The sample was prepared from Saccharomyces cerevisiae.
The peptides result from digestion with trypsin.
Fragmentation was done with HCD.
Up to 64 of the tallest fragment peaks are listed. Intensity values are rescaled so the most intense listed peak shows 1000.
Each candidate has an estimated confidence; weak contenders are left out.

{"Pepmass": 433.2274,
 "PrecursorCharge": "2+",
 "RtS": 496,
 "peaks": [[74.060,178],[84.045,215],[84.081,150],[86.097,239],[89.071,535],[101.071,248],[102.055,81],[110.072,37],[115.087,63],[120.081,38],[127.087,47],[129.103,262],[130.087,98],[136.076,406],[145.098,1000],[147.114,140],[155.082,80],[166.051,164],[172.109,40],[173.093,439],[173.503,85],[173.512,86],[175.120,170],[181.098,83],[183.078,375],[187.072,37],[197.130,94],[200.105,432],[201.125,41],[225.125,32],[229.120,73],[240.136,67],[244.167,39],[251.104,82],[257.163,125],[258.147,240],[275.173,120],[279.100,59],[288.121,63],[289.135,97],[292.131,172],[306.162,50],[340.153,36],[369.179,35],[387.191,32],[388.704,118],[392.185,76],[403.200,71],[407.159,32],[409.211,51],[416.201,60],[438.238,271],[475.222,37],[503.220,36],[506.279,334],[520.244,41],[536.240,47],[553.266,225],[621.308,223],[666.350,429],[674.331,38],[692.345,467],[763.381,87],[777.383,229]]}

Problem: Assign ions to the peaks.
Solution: [(147.114, "y1"), (275.173, "y2"), (438.238, "y3"), (553.266, "y4"), (666.350, "y5"), (200.105, "b2"), (129.103, "y1-H2O"), (130.087, "y1-NH3"), (257.163, "y2-H2O"), (258.147, "y2-NH3"), (536.240, "y4-NH3"), (777.383, "y6-NH3"), (388.704, "y6-H2O(2+)"), (183.078, "b2-NH3"), (172.109, "a2"), (392.185, "internal-LDY"), (407.159, "internal-DYQ"), (520.244, "internal-QLDY"), (84.045, "immonium Q-NH3"), (84.081, "immonium K-NH3"), (86.097, "immonium L/I"), (101.071, "immonium Q"), (136.076, "immonium Y")]

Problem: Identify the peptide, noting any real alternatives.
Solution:
#1 AQLDYQK | 0.99
Probable second peptide in the scan: TAADTVMR, 2+, precursor 432.72. Ions: b2 173.093, y1 175.120, y2 306.162, y4 506.279, y5 621.308, y6 692.345, y7 763.381